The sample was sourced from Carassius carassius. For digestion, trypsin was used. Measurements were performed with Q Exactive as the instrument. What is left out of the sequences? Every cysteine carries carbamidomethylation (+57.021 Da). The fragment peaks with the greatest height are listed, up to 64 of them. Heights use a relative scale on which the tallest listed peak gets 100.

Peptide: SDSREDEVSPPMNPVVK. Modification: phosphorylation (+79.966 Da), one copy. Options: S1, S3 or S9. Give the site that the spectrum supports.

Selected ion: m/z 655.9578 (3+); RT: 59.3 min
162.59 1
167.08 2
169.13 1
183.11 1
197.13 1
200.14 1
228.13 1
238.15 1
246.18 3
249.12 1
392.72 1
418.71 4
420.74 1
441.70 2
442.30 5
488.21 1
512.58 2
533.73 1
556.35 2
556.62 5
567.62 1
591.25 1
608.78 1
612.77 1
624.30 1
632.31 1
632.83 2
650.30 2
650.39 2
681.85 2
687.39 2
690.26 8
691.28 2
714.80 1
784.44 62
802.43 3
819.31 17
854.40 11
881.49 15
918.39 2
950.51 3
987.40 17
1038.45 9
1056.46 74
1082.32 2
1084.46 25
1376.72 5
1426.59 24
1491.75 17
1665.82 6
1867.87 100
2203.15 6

The position is S9, as in SDSREDEVS[+79.9663]PPMNPVVK. Placement on S9 fits b6 at 690.26, b7 at 819.31 and b8 at 918.39; placement on S3 does not. The evidence from b6 at 690.26, b7 at 819.31 and b8 at 918.39 fits S9 and not S1.

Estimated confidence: very high, 99%
Fragment annotation: internal PV-28 = 169.13, internal PV = 197.13, y2 = 246.18, y7^2 = 392.72, y4 = 442.30, internal DSRE = 488.21, y5 = 556.35, b11-98^2 = 591.25, y6 = 687.39, b6 = 690.26, y7 = 784.44, b7 = 819.31, y8 = 881.49, b8 = 918.39, y9-98 = 950.51, b9-98 = 987.40, b10-98 = 1084.46, b13-98 = 1426.59, y15-98 = 1665.82